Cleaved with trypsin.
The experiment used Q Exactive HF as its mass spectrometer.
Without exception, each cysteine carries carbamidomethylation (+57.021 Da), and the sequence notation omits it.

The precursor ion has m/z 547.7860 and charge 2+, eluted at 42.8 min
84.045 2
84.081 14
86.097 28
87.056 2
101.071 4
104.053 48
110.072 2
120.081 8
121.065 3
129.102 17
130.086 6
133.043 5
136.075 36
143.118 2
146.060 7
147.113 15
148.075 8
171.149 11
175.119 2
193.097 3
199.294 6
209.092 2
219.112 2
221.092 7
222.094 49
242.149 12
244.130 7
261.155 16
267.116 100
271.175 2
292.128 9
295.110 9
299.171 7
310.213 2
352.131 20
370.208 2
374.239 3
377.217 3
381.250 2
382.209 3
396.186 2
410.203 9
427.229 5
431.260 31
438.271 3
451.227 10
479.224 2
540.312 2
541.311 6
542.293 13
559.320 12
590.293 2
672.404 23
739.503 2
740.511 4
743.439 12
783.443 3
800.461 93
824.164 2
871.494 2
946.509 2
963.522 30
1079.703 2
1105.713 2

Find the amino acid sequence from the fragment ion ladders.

A precursor at m/z 547.7860 with charge 2+ means a neutral mass of 1093.557 Da.

y series, read from the C-terminus, starting from water plus a proton (19.018):
y1 147.113: +128.095 = K
y2 261.155: +114.042 = N
y3 374.239: +113.084 = L/I
y4 431.260: +57.021 = G
y5 559.320: +128.060 = Q
y6 672.404: +113.084 = L/I
y7 743.439: +71.035 = A
y8 800.461: +57.022 = G
y9 963.522: +163.061 = Y
From the last y ion to the intact peptide (MH+): 131.04 = M

For the b series, read from the N-terminus and start from a proton (1.007):
b2 295.110: +294.103 = a gap consistent with F + M(+15.99), or M + Y
b3 352.131: +57.021 = G

The assignment is MYGALQGLNK, and calculation gives its mass as 1093.559 Da. The steps do not tell L from I, so the letters chosen there are not shown by the ladders.

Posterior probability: 0.99
Labelled peaks: 84.05 (imm. Q-NH3), 84.08 (imm. K-NH3), 86.10 (imm. L/I), 87.06 (imm. N), 101.07 (imm. Q), 104.05 (imm. M), 129.10 (y1-H2O), 130.09 (y1-NH3), 136.08 (imm. Y), 147.11 (y1), 193.10 (int. YG-CO), 221.09 (int. YG), 242.15 (int. LQ), 244.13 (y2-NH3), 261.16 (y2), 267.12 (a2), 292.13 (int. YGA), 295.11 (b2), 299.17 (int. LQG), 352.13 (b3), 370.21 (int. GALQ), 374.24 (y3), 431.26 (y4), 542.29 (y5-NH3), 559.32 (y5), 672.40 (y6), 743.44 (y7), 800.46 (y8), 963.52 (y9)